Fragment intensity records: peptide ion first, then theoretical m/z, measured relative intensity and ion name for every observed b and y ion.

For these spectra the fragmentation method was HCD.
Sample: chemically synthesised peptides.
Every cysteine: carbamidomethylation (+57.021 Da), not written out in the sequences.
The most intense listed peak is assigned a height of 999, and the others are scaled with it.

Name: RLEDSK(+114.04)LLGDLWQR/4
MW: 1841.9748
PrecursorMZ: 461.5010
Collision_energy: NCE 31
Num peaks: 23
175.119 140 y1
245.132 90 y3^2+
270.192 50 b2
301.674 40 y4^2+
303.178 679 y2
399.235 110 b3
422.220 40 b6^2+
478.762 120 b7^2+
489.257 999 y3
514.262 200 b4
535.304 110 b8^2+
563.814 10 b9^2+
601.294 90 b5
602.341 120 y4
621.328 160 b10^2+
677.870 30 b11^2+
774.389 160 y6
787.402 20 y12^2+
843.432 130 b6
887.473 30 y7
956.516 100 b7
1069.600 10 b8
1241.648 20 b10

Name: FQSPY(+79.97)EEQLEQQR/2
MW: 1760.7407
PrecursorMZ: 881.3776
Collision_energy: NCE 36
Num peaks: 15
175.119 270 y1
276.134 519 b2
303.178 140 y2
363.166 170 b3
431.236 460 y3
560.279 490 y4
673.363 500 y5
700.298 999 y10^2+
743.814 100 y11^2+
801.421 500 y6
930.464 490 y7
1059.506 569 y8
1302.536 360 y9
1399.589 440 y10
1486.621 340 y11

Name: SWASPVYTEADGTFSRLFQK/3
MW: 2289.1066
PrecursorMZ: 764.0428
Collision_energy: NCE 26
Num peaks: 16
147.113 24 y1
274.119 686 b2
275.171 12 y2
345.156 217 b3
432.188 132 b4
542.301 12 y9^2+
699.854 12 y12^2+
750.378 60 y13^2+
831.910 108 y14^2+
881.444 48 y15^2+
929.970 842 y16^2+
973.486 530 y17^2+
1009.005 999 y18^2+
1083.595 72 y9
1198.621 12 y10
1269.659 24 y11

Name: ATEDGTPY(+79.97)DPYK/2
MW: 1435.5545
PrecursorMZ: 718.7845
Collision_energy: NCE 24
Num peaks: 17
147.113 20 y1
173.092 90 b2
302.135 30 b3
407.229 130 y3
417.162 70 b4
431.673 40 y6^2+
474.183 30 b5
522.256 20 y4
575.231 130 b6
632.742 40 y10^2+
683.266 30 y11^2+
765.286 20 y5
862.338 999 y6
963.386 110 y7
1020.407 160 y8
1135.434 170 y9
1264.477 30 y10

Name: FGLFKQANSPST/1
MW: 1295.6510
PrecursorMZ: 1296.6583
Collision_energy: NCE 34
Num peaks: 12
205.097 310 b2
304.150 210 y3
318.181 999 b3
391.182 80 y4
465.250 200 b4
593.345 140 b5
721.403 589 b6
792.440 350 b7
832.416 120 y8
906.483 140 b8
979.484 30 y9
993.515 180 b9

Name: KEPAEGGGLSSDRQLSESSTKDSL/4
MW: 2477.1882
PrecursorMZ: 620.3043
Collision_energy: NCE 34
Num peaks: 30
132.102 266 y1
219.134 89 y2
258.145 178 b2
278.142 89 b5^2+
306.653 133 b6^2+
335.164 133 b7^2+
363.674 44 b8^2+
426.235 133 b4
462.256 222 y4
463.733 67 b10^2+
477.225 44 y9^2+
507.249 178 b11^2+
538.269 44 b16^3+
555.277 222 b5
563.304 222 y5
612.299 200 b6
642.813 44 b13^2+
650.336 200 y6
669.320 178 b7
706.842 266 b14^2+
726.342 999 b8
733.360 67 y13^2+
737.368 333 y7
763.384 178 b15^2+
776.876 244 y14^2+
806.900 67 b16^2+
820.392 577 y15^2+
839.426 222 b9
866.410 133 y8
871.421 67 b17^2+

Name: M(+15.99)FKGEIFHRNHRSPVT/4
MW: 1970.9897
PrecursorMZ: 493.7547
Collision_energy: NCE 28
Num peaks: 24
110.071 10 immonium H
120.066 470 y1
295.111 20 b2
305.139 20 b5^2+
316.187 20 y3
368.532 50 y9^3+
403.219 20 y4
417.555 50 y10^3+
435.215 20 b7^2+
455.250 80 y11^3+
483.765 50 y8^2+
517.271 120 y13^3+
523.933 40 b12^3+
552.294 390 y9^2+
552.944 50 b13^3+
559.320 20 y5
559.969 110 y14^3+
585.295 50 b14^3+
608.992 539 y15^3+
618.318 999 b15^3+
625.829 320 y10^2+
682.371 50 y11^2+
722.354 70 b6
775.403 40 y13^2+

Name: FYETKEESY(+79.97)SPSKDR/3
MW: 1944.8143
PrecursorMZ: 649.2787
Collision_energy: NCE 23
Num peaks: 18
175.119 90 y1
301.666 140 y5^2+
311.139 280 b2
345.182 80 y6^2+
440.182 80 b3
510.213 140 y8^2+
541.229 30 b4
574.735 30 y9^2+
602.326 150 y5
639.256 130 y10^2+
672.755 20 b10^2+
689.358 70 y6
703.303 140 y11^2+
753.827 430 y12^2+
818.349 999 y13^2+
886.359 180 b14^2+
899.880 270 y14^2+
927.409 30 b7

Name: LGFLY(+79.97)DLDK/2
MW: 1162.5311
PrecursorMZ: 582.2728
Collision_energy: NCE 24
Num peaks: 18
147.113 50 y1
171.113 160 b2
262.140 50 y2
318.181 320 b3
375.224 60 y3
423.686 40 y6^2+
431.265 60 b4
490.251 60 y4
497.220 999 y7^2+
525.731 110 y8^2+
674.295 30 b5
733.280 589 y5
789.322 50 b6
846.365 589 y6
902.406 20 b7
993.433 260 y7
1017.433 40 b8
1050.454 609 y8

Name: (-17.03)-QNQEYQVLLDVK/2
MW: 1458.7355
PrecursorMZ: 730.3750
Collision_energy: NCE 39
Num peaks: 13
147.113 589 y1
226.082 679 b2
246.181 819 y2
354.141 999 b3
361.208 509 y3
474.292 370 y4
483.183 659 b4
587.376 470 y5
646.247 120 b5
686.445 230 y6
814.503 90 y7
873.374 50 b7
977.567 120 y8

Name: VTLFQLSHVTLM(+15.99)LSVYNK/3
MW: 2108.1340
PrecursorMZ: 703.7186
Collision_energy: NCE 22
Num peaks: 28
147.113 53 y1
201.123 263 b2
261.156 53 y2
424.219 53 y3
435.723 53 y7^2+
492.265 53 y8^2+
513.293 26 b9^2+
523.287 105 y4
563.816 79 b10^2+
589.334 26 b5
610.320 184 y5
620.358 53 b11^2+
660.853 79 y11^2+
693.876 210 b12^2+
704.369 131 y12^2+
723.404 105 y6
750.418 53 b13^2+
760.911 158 y13^2+
793.934 105 b14^2+
824.940 289 y14^2+
843.468 26 b15^2+
870.439 105 y7
898.474 683 y15^2+
925.000 26 b16^2+
955.016 999 y16^2+
983.523 53 y8
1005.540 368 y17^2+
1084.571 53 y9

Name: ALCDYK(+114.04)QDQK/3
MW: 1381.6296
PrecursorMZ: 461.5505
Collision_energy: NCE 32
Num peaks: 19
147.113 559 y1
185.128 629 b2
275.171 909 y2
345.159 160 b3
380.701 90 y5^2+
390.198 689 y3
433.197 10 b6^2+
460.186 190 b4
462.233 200 y6^2+
518.257 999 y4
519.746 50 y7^2+
599.761 549 y8^2+
623.249 60 b5
656.304 70 y9^2+
760.395 569 y5
865.387 20 b6
923.458 490 y6
1038.485 360 y7
1198.516 40 y8

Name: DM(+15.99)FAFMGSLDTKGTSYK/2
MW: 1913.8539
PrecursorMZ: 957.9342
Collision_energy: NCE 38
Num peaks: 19
147.113 80 y1
263.070 999 b2
310.176 70 y2
397.208 80 y3
410.138 619 b3
481.175 210 b4
498.256 60 y4
555.277 260 y5
628.244 40 b5
644.316 20 y12^2+
683.372 120 y6
784.420 260 y7
899.447 100 y8
1012.531 40 y9
1099.563 50 y10
1156.584 240 y11
1287.625 130 y12
1434.693 50 y13
1505.730 10 y14